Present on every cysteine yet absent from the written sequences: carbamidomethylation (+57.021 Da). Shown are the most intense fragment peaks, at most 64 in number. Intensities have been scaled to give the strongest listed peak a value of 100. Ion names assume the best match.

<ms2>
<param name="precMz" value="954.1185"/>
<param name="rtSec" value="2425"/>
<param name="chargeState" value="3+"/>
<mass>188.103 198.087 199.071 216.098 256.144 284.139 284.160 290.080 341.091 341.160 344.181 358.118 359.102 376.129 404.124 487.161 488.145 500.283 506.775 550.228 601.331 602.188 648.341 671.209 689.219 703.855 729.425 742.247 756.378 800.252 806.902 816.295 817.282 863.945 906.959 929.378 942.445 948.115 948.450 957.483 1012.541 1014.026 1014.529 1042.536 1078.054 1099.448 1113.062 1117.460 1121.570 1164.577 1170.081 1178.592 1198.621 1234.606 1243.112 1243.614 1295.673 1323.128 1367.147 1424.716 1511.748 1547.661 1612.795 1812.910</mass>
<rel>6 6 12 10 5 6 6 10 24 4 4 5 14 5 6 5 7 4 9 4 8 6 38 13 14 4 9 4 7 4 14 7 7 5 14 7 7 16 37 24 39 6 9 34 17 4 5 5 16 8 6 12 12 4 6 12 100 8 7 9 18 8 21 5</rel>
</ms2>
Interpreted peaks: y3 at 344.181 | y4 at 500.283 | y5 at 601.331 | y6 at 729.425 | y9 at 1012.541 | y9²⁺ at 506.775 | y10 at 1198.621 | y11 at 1295.673 | y11²⁺ at 648.341 | y12 at 1424.716 | y13 at 1511.748 | y13²⁺ at 756.378 | y14 at 1612.795 | y14²⁺ at 806.902 | y16 at 1812.910 | y16²⁺ at 906.959 | y17²⁺ at 957.483 | y18²⁺ at 1014.026 | y19²⁺ at 1042.536 | y20²⁺ at 1078.054 | y21²⁺ at 1121.570 | y22²⁺ at 1178.592 | y23²⁺ at 1243.112 | y24²⁺ at 1323.128 | b2 at 216.098 | b3 at 376.129 | y12-H2O²⁺ at 703.855 | y21-NH3²⁺ at 1113.062 | y22-NH3²⁺ at 1170.081 | y23-NH3²⁺ at 1234.606 | b2-H2O at 198.087 | b2-NH3 at 199.071 | b3-H2O at 358.118 | b3-NH3 at 359.102 | b4-H2O at 487.161 | b4-NH3 at 488.145 | b5-NH3 at 602.188 | b6-NH3 at 689.219 | b8-H2O at 816.295 | b8-NH3 at 817.282 | b9-H2O at 929.378 | b11-H2O at 1117.460 | b15-H2O at 1547.661 | a2 at 188.103 | parent-H2O³⁺ at 948.115 | parent-NH3³⁺ at 948.450 | int. PW-CO at 256.144 | int. PW at 284.139 | int. CE at 290.080 | int. PWG at 341.160 | int. CEN at 404.124 | y18²⁺+i at 1014.529 | y23²⁺+i at 1243.614
Matches: {"QSCENSAGLTSLTSEPWGPEKTRPDL": "99%"}
Calculated monoisotopic mass: 2859.3345 Da
Error: -0.3 ppm
Explained intensity: 89%
Backbone bonds with an ion: 19 of 25
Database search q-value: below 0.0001
Taxon: Chaetomium thermophilum
Neutral mass: 2859.334 Da

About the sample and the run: Sample source (organism): Thermochaetoides thermophila. Conditions of this sample: material: purified mitochondrial complex I. Digestion: trypsin. The fragmentation method was HCD, and the measurements were made on Orbitrap Fusion Lumos.